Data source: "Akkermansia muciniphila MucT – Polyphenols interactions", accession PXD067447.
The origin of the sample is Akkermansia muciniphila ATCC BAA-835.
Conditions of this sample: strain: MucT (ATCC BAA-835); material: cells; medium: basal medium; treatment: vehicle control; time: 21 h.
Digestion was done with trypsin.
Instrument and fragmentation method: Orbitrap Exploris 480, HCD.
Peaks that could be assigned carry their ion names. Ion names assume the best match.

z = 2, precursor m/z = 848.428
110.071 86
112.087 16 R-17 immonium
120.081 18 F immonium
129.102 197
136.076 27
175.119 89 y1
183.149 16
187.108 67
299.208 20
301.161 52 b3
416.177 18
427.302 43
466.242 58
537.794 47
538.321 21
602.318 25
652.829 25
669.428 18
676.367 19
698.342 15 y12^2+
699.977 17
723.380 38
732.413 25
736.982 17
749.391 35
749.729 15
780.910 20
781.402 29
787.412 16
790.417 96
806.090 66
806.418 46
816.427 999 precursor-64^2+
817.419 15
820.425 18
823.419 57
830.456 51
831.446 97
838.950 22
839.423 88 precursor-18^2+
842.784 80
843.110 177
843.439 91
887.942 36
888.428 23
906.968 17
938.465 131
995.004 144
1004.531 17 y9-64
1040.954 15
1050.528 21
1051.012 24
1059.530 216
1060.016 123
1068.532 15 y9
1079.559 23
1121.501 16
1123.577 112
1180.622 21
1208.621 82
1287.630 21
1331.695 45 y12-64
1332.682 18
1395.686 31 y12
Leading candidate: GSRPMVFFANM[Oxidation]GPLR
Match probability: 40%
Other candidates: GSRPM[Oxidation]VFFANMGPLR (prob. 20%); anything else (prob. 40%)
Positional isomers that this scan does not fully resolve.
Precursor neutral mass: 1694.841 Da